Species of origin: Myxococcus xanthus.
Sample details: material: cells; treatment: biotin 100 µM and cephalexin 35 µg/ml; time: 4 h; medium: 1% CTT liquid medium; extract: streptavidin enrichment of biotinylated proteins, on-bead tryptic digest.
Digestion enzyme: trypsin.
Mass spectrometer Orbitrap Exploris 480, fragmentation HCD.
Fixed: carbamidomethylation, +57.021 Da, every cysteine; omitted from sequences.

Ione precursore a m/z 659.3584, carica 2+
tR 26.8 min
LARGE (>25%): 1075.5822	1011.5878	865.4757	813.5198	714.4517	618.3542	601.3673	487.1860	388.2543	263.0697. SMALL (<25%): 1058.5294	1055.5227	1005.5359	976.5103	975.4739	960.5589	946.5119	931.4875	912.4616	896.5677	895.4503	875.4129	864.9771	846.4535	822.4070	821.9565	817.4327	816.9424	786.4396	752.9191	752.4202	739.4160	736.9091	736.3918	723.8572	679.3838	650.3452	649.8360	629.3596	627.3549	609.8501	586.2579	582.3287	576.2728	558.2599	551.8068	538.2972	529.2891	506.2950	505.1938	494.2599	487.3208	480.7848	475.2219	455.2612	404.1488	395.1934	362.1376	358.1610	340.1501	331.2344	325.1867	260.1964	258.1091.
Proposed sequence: EIDM[+15.9949]VLNVGALK, 0.99
Error: +1.0 ppm; Explained intensity: 59%; Cleavages seen: 9 of 11; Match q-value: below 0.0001; Protein: Deoxyribose-phosphate aldolase (deoC, A0A7Y4IIG1); Observed mass: 1316.702 Da
Peak assignments: y2 at 260.20 | int DM[+15.9949] at 263.07 | y3 at 331.23 | b3-H2O at 340.15 | b3 at 358.16 | int DM[+15.9949]V at 362.14 | y4 at 388.25 | int IDM[+15.9949]V at 475.22 | y9(2+) at 480.78 | b4-H2O at 487.19 | y5 at 487.32 | b4 at 505.19 | y10-CH4SO(2+) at 506.30 | y10-H2O(2+) at 529.29 | y10(2+) at 538.30 | b5-H2O at 586.26 | y6 at 601.37 | p-CH4SO(2+) at 627.35 | p-H2O(2+) at 650.35 | y7 at 714.45 | y8 at 813.52 | b8-H2O at 912.46 | y9 at 960.56 | y10-CH4SO at 1011.59 | b10 at 1058.53 | y10 at 1075.58